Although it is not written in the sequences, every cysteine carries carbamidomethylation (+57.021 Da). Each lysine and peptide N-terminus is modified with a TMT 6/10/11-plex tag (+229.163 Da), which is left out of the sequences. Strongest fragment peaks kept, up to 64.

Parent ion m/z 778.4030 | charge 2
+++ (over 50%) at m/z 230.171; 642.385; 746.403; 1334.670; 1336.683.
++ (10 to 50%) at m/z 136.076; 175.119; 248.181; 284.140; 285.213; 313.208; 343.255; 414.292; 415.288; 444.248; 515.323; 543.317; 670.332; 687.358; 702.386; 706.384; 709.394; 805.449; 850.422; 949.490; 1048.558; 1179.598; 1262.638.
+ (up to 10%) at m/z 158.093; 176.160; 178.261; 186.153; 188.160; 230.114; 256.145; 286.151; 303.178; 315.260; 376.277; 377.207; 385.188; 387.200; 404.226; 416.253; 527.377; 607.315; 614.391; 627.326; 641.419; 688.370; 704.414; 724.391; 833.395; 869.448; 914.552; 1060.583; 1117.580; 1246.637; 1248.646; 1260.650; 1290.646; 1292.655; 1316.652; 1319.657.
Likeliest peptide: M(ox)MVVYPWTQR
Reliability: 99%
Other contenders: none close
Chemical formula: C68[13C]4H111N16[15N]O17S2; Intensity explained: 55%; Bond coverage: 8 of 9; Order not shown by the fragments: P6-W7
Peak labels: [(136.076, "immonium Y"), (158.093, "y1-NH3"), (175.119, "y1"), (230.171, "cleaved tag"), (286.151, "y2-NH3"), (303.178, "y2"), (377.207, "b1"), (385.188, "internal-PWT"), (387.200, "y3-NH3"), (404.226, "y3"), (444.248, "b2-CH4SO"), (543.317, "b3-CH4SO"), (607.315, "b3"), (642.385, "b4-CH4SO"), (670.332, "y5-NH3"), (687.358, "y5"), (688.370, "b4-H2O"), (706.384, "b4"), (746.403, "prec-CH4SO^2"), (805.449, "b5-CH4SO"), (833.395, "y6-NH3"), (850.422, "y6"), (869.448, "b5"), (949.490, "y7"), (1048.558, "y8"), (1179.598, "y9")]
Further peaks fit a co-eluting peptide: LALNPLAQEK, 2+, precursor 777.99. Ions: y1 376.277, b2 414.292, b3 527.377, b4 641.419, y4 704.414, y6 914.552

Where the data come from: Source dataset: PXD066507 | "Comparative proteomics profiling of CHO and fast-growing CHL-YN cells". In terms of species, the sample is from Cricetulus griseus. Conditions of this sample: tmt channels: CHO-K1-IgG cells, CHL-YN-IgG cells, lung tissue (triplicates); fraction: 24. enzyme=trypsin. MS/MS on Orbitrap Fusion Lumos, fragmentation by HCD.